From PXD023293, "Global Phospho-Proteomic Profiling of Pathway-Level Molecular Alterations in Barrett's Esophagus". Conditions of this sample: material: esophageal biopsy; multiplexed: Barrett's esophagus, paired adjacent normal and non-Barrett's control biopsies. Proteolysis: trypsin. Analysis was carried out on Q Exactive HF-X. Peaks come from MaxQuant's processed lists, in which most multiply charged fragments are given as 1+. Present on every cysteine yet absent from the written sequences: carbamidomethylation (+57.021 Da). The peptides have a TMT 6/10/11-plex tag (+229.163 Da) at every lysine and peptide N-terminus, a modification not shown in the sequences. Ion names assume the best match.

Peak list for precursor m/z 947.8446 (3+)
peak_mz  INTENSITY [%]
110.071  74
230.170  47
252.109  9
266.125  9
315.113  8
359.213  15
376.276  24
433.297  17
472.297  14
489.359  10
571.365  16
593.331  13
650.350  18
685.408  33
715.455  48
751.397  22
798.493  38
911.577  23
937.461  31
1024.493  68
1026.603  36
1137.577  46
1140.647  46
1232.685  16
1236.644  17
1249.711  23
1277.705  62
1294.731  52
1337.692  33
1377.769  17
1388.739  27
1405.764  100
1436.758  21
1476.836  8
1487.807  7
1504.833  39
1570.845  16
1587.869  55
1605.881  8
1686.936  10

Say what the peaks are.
{"imm H": 110.071, "intact tag": 230.170, "int NH": 252.109, "int HQ": 266.125, "b(1)": 359.213, "y(1)": 376.276, "y(2)": 433.297, "b(2)": 472.297, "b(3)": 571.365, "y(3)": 593.331, "y(4)": 650.350, "b(4)": 685.408, "y(5)": 751.397, "b(5)": 798.493, "b(6)": 911.577, "y(7)": 937.461, "y(8)": 1024.493, "b(7)": 1026.603, "y(9)": 1137.577, "b(8)": 1140.647, "y(10)": 1236.644, "a(9)": 1249.711, "b(9)": 1277.705, "y(11)": 1337.692, "a(10)": 1377.769, "b(10)-NH3": 1388.739, "b(10)": 1405.764, "y(12)": 1436.758, "a(11)": 1476.836, "b(11)-NH3": 1487.807, "b(11)": 1504.833, "b(12)-H2O": 1587.869, "b(12)": 1605.881, "b(13)-H2O": 1686.936}

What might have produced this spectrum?
ELVNLIDNHQVTVISGETGCGK, probability 99%

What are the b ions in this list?
b1, b2, b3, b4, b5, b6, b7, b8, b9, b10, b11 and b12.

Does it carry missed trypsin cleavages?
None.

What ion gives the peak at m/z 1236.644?
m/z 1236.644: y(10), the last 10 residues (VISGETGCGK), charge 1+.

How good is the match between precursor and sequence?
Calc. m/z 947.8442, error +0.4 ppm.